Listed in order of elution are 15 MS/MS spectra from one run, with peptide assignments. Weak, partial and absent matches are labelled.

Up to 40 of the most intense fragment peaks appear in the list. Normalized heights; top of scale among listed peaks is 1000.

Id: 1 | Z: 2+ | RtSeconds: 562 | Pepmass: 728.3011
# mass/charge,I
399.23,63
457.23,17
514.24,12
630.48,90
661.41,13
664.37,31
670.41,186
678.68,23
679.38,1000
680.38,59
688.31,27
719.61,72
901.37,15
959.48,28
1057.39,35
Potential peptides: {"(+229.16)-ASS(+79.97)EEEDHSR": 0.50, "(+229.16)-AS(+79.97)SEEEDHSR": 0.40}
Fragment assignments (top candidate):
399.23,y_3
457.23,b_3-H3PO4
514.24,y_4
679.38,precursor-H3PO4++
901.37,y_7
959.48,b_7-H3PO4

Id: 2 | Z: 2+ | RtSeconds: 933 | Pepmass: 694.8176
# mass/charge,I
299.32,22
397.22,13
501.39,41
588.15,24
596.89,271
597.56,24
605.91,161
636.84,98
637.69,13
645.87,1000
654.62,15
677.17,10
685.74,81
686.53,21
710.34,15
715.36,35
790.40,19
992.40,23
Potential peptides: {"(+229.16)-S(+79.97)PARS(+79.97)PATGR": 0.60}
Fragment assignments:
397.22,b_1
501.39,y_5
645.87,precursor-H3PO4++
685.74,precursor-H2O++
790.40,b_5-H3PO4
992.40,y_9

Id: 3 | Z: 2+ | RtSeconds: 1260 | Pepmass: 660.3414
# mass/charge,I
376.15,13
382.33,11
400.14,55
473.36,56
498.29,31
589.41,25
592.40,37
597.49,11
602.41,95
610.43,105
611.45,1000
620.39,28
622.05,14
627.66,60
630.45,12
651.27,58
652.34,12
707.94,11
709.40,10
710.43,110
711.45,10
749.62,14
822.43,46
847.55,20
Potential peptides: {"(+229.16)-TS(+79.97)PDHPK(+229.16)": 0.90, "(+229.16)-T(+79.97)SPDHPK(+229.16)": 0.10}
Fragment assignments (top candidate):
400.14,b_2-H3PO4
473.36,y_2
498.29,b_2
592.40,y_3-H2O
610.43,y_3
611.45,precursor-H3PO4++
710.43,b_4
711.45,b_4 isotope
822.43,y_5
847.55,b_5

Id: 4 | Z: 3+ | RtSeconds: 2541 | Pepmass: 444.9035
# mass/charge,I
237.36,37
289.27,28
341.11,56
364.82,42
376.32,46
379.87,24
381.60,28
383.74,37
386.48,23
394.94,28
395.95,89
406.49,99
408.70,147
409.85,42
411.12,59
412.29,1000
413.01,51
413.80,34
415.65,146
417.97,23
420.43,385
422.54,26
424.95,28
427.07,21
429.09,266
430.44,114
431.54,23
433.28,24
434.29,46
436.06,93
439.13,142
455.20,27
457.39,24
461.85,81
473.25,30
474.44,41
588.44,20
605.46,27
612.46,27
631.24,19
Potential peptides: {"(+229.16)-YAST(+79.97)PQK(+229.16)": 0.25, "(+229.16)-YAS(+79.97)TPQK(+229.16)": 0.15, "(+229.16)-Y(+79.97)ASTPQK(+229.16)": 0.05}
Fragment assignments (top candidate):
376.32,y_1
406.49,b_5-H2O++
412.29,precursor-H3PO4+++
415.65,b_5++
430.44,b_6-H3PO4++
439.13,precursor-H2O+++
461.85,y_6-H2O++

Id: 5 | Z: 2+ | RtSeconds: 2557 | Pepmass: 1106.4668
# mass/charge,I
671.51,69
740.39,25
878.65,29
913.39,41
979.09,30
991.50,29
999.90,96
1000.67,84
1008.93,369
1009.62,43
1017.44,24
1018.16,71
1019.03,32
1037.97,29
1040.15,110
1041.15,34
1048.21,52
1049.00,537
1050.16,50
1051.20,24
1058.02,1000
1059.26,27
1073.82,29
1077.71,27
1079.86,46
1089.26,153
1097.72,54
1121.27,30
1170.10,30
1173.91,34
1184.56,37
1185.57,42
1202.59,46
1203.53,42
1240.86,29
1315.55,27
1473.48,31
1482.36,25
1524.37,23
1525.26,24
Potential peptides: {"(+229.16)-S(+79.97)GERSGYSSPGS(+79.97)PGTPGSR": 0.25, "(+229.16)-S(+79.97)GERSGYSS(+79.97)PGSPGTPGSR": 0.10, "(+229.16)-SGERSGYSS(+79.97)PGS(+79.97)PGTPGSR": 0.10, "(+229.16)-SGERSGY(+79.97)SSPGS(+79.97)PGTPGSR": 0.05}
Fragment assignments (top candidate):
671.51,y_7
740.39,y_8-H3PO4
1097.72,precursor-H2O++
1202.59,b_9-H2O

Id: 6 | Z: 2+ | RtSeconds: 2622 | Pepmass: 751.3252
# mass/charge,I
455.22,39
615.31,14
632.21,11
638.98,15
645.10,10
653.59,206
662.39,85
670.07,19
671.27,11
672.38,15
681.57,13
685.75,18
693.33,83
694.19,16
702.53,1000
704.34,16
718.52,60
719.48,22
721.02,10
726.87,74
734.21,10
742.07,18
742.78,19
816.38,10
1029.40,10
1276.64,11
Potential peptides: {"(+229.16)-RS(+79.97)PS(+79.97)PYYSR": 0.75, "(+229.16)-RS(+79.97)PSPYYS(+79.97)R": 0.05, "(+229.16)-RSPS(+79.97)PYYS(+79.97)R": 0.05}
Fragment assignments (top candidate):
455.22,b_2-H3PO4
702.53,precursor-H3PO4++
816.38,b_5-H3PO4

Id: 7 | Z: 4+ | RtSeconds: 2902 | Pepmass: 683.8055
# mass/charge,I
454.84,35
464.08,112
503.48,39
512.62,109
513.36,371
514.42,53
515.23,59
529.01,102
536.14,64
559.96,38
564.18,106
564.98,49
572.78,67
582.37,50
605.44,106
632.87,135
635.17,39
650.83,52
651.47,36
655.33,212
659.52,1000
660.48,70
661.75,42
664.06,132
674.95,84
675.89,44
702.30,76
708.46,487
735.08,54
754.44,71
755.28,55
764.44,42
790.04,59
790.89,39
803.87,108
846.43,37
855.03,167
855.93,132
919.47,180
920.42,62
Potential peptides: {"(+229.16)-DSEGWDHAHGGGTGDTSRS(+79.97)PAGLR": 0.80, "(+229.16)-DSEGWDHAHGGGTGDTS(+79.97)RSPAGLR": 0.05}
Fragment assignments (top candidate):
464.08,y_9-H3PO4++
513.36,y_5
514.42,y_5 isotope
529.01,b_7++
564.18,b_8++
582.37,y_6-H3PO4
605.44,y_18+++
632.87,b_9++
659.52,precursor-H3PO4++++
708.46,b_19-H3PO4+++
754.44,y_16-H3PO4++
790.04,y_17-H3PO4++
855.03,b_15++
919.47,b_6
920.42,b_6 isotope

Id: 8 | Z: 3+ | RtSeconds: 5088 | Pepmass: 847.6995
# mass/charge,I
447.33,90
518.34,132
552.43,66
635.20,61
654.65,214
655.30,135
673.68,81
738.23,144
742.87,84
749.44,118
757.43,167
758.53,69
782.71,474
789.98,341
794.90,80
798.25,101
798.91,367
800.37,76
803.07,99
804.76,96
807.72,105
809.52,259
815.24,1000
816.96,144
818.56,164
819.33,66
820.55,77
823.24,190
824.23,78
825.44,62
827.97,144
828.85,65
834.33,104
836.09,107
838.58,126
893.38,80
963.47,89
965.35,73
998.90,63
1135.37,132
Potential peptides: {"(+229.16)-ASVAS(+79.97)DPES(+79.97)PPGGNEPAAASGQR": 0.45, "(+229.16)-AS(+79.97)VASDPES(+79.97)PPGGNEPAAASGQR": 0.40}
Fragment assignments (top candidate):
447.33,y_4
518.34,y_5
655.30,y_14++
738.23,y_15++
742.87,b_12++
757.43,y_8
758.53,y_8 isotope
803.07,y_16++
815.24,precursor-H3PO4+++
963.47,b_18-H3PO4++
998.90,b_19-H3PO4++
1135.37,b_22-H3PO4++ or b_9-H3PO4

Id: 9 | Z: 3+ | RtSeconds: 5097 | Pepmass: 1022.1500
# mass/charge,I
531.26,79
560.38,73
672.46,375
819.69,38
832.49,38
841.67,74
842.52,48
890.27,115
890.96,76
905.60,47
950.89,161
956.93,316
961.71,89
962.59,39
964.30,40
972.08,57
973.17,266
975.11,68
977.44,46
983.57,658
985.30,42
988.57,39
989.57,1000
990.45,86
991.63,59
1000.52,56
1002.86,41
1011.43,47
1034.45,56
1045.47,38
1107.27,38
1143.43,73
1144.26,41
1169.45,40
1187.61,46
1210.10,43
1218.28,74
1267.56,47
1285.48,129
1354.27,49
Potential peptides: {"(+229.16)-EGDGS(+79.97)ATTDAAPATS(+79.97)PK(+229.16)AEEPSK(+229.16)": 0.40, "(+229.16)-EGDGSAT(+79.97)TDAAPATS(+79.97)PK(+229.16)AEEPSK(+229.16)": 0.25, "(+229.16)-EGDGSATT(+79.97)DAAPATS(+79.97)PK(+229.16)AEEPSK(+229.16)": 0.10, "(+229.16)-EGDGS(+79.97)ATTDAAPAT(+79.97)SPK(+229.16)AEEPSK(+229.16)": 0.05}
Fragment assignments (top candidate):
531.26,b_3
560.38,y_3
672.46,y_8++ or y_4-NH3
841.67,y_12-H3PO4++
890.27,y_12++
961.71,y_14++
989.57,precursor-H3PO4+++
1045.47,b_9-H3PO4
1143.43,b_9
1144.26,b_9 isotope
1187.61,b_11-H3PO4
1285.48,b_11

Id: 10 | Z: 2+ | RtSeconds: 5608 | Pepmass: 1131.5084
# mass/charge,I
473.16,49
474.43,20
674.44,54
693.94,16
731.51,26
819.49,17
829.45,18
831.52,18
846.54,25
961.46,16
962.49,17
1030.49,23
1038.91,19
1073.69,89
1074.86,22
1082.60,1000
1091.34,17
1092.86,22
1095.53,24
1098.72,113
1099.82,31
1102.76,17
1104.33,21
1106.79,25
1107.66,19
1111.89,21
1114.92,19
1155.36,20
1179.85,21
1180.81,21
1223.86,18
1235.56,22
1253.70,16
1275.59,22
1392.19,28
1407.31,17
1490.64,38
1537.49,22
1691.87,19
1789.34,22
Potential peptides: {"(+229.16)-EGEEPTVYS(+79.97)DDEEPK(+229.16)": 0.55, "(+229.16)-EGEEPT(+79.97)VYSDDEEPK(+229.16)": 0.35}
Fragment assignments (top candidate):
674.44,b_4
731.51,y_4
846.54,y_5
1030.49,y_7-H3PO4
1082.60,precursor-H3PO4++
1691.87,b_13-H3PO4

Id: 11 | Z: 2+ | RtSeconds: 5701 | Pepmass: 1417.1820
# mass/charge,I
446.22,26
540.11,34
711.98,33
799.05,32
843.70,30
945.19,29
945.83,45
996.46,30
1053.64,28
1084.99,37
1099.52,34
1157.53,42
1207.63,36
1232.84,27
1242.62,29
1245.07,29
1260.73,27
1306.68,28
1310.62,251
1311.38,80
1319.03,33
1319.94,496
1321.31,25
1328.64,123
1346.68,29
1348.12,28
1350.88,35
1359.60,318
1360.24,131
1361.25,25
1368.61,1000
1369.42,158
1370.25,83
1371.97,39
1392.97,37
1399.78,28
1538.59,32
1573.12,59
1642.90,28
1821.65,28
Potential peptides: {"(+229.16)-TDHGAEIVYK(+229.16)S(+79.97)PVVSGDTS(+79.97)PR": 0.70, "(+229.16)-TDHGAEIVYK(+229.16)S(+79.97)PVVSGDT(+79.97)SPR": 0.10}
Fragment assignments (top candidate):
446.22,b_2
540.11,y_4
711.98,y_6
799.05,y_7
996.46,y_10-H3PO4
1368.61,precursor-H3PO4++

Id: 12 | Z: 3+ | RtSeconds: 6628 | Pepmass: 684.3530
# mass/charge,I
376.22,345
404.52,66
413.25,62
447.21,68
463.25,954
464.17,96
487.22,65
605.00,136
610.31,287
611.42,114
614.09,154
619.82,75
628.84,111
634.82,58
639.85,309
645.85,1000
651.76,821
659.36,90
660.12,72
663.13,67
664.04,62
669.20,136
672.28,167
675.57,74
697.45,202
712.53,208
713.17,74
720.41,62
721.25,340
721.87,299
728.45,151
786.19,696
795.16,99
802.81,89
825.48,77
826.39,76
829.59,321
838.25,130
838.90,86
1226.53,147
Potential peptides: {"(+229.16)-TGVIQTS(+79.97)TEQSFSK(+229.16)": 0.70, "(+229.16)-TGVIQTST(+79.97)EQSFSK(+229.16)": 0.20, "(+229.16)-TGVIQT(+79.97)STEQSFSK(+229.16)": 0.05}
Fragment assignments (top candidate):
376.22,y_1
413.25,y_5++
463.25,y_2
464.17,y_2 isotope
487.22,b_3
605.00,b_9-H2O++
610.31,y_3
611.42,y_3 isotope
614.09,b_9++
628.84,b_10-H3PO4++
651.76,precursor-H3PO4+++
672.28,b_11-H3PO4++
697.45,y_4
712.53,b_11-H2O++
721.25,b_11++
728.45,b_5
795.16,b_12++
825.48,y_5
829.59,b_6 or b_13-H2O++
838.25,b_13++
1226.53,b_9

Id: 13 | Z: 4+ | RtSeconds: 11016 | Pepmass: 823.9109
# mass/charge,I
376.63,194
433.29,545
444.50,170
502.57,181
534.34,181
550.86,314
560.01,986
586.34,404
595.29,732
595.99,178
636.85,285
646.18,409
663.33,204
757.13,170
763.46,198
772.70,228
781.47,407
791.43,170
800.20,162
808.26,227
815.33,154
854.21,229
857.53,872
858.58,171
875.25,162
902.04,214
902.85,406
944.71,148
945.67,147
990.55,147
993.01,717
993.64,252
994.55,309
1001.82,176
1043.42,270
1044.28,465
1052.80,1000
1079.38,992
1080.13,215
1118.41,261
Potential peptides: {"(+229.16)-LSS(+79.97)FATSVAEDQSVASLTAPQTEETGK(+229.16)": 0.35, "(+229.16)-LS(+79.97)SFATSVAEDQSVASLTAPQTEETGK(+229.16)": 0.35, "(+229.16)-LSSFATS(+79.97)VAEDQSVASLTAPQTEETGK(+229.16)": 0.05, "(+229.16)-LSSFAT(+79.97)SVAEDQSVASLTAPQTEETGK(+229.16)": 0.05}
Fragment assignments (top candidate):
433.29,y_2
534.34,y_3
560.01,y_8++
595.29,y_9++
663.33,y_4
781.47,y_13++
815.33,b_5
857.53,b_14-H2O++
902.04,b_15++
993.01,b_17-H2O++
1001.82,b_17++
1043.42,b_18-H2O++
1052.80,b_18++
1118.41,y_8

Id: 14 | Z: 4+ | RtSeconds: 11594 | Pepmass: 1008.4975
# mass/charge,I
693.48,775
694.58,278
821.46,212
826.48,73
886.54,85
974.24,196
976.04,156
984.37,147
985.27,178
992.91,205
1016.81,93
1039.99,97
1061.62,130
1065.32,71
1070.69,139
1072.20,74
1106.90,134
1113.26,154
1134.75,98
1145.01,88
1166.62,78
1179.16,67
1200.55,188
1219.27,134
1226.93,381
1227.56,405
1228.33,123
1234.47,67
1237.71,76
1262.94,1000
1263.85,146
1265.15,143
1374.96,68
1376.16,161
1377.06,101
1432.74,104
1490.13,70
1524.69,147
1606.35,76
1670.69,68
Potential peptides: {"(+229.16)-ENVFPGSTTRTFC(+57.02)GT(+79.97)PDYIAPEIIAYQPYGK(+229.16)": 0.55, "(+229.16)-ENVFPGSTTRT(+79.97)FC(+57.02)GTPDYIAPEIIAYQPYGK(+229.16)": 0.10, "(+229.16)-ENVFPGSTT(+79.97)RTFC(+57.02)GTPDYIAPEIIAYQPYGK(+229.16)": 0.10, "(+229.16)-ENVFPGST(+79.97)TRTFC(+57.02)GTPDYIAPEIIAYQPYGK(+229.16)": 0.05}
Fragment assignments (top candidate):
693.48,y_4
694.58,y_4 isotope
821.46,y_5
974.24,b_15-H2O++
1039.99,b_17-H3PO4++ or y_26-H3PO4+++
1061.62,b_8
1226.93,b_19++
1262.94,b_20++
1524.69,b_25++

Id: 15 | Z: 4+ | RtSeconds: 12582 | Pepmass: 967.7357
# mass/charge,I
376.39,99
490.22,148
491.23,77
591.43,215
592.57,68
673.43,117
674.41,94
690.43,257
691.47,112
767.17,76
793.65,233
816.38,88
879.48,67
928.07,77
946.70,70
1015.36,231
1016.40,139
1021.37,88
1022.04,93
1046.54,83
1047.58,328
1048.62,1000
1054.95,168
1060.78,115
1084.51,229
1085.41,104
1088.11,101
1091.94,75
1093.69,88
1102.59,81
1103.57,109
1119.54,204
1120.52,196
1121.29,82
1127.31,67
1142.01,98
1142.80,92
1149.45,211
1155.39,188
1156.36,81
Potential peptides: {"(+229.16)-LQS(+79.97)TEFSPSGSEAGSPGLQIYPYEMLVVTNK(+229.16)": 0.35, "(+229.16)-LQST(+79.97)EFSPSGSEAGSPGLQIYPYEMLVVTNK(+229.16)": 0.20, "(+229.16)-LQSTEFS(+79.97)PSGSEAGSPGLQIYPYEMLVVTNK(+229.16)": 0.20, "(+229.16)-LQSTEFSPSGSEAGS(+79.97)PGLQIYPYEMLVVTNK(+229.16)": 0.05}
Fragment assignments (top candidate):
376.39,y_1
490.22,y_2
591.43,y_3
592.57,y_3 isotope
673.43,y_4-NH3
690.43,y_4
691.47,y_4 isotope
793.65,y_11++
1015.36,b_6
1016.40,b_6 isotope
1021.37,b_18++
1047.58,y_16++
1084.51,b_7-H2O
1085.41,b_7-H2O isotope
1102.59,b_7
1119.54,y_18++
1142.01,b_20++
1155.39,y_19++

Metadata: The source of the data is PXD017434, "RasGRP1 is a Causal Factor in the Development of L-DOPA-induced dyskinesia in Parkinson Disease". Sample species: Mus musculus. The sample: material: striatum; treatment: L-DOPA; extract: phosphopeptide enrichment (Fe-NTA). The protease used was trypsin. Setup: Orbitrap Fusion, CID. Fragments were measured at unit resolution, so match them within 0.5 m/z.